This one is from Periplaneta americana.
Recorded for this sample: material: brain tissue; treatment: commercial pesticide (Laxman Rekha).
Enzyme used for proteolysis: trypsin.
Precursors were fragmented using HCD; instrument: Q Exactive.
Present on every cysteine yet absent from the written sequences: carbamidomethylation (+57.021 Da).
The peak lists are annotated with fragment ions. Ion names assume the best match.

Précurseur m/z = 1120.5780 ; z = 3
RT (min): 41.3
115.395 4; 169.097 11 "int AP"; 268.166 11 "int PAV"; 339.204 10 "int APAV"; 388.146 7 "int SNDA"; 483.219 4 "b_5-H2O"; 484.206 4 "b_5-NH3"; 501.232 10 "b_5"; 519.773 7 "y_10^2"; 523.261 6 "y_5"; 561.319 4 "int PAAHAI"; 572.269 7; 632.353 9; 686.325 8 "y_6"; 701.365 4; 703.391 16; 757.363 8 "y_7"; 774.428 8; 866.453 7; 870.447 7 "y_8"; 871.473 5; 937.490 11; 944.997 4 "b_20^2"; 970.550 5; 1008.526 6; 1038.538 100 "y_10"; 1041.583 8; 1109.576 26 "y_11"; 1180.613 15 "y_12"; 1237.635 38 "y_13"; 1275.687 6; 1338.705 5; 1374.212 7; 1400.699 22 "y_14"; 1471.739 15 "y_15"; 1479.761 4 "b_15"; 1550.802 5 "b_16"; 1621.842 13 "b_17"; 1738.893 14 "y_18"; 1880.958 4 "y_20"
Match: ISNDALAYAPAAHAIAAPAVAYGAAPALAYGAGYR (prob. 0.90)
PTMs: none | Calculated monoisotopic mass: 3358.7099 Da | Error: +0.7 ppm | Bond coverage: 14 of 34 | Protein's organism: Periplaneta americana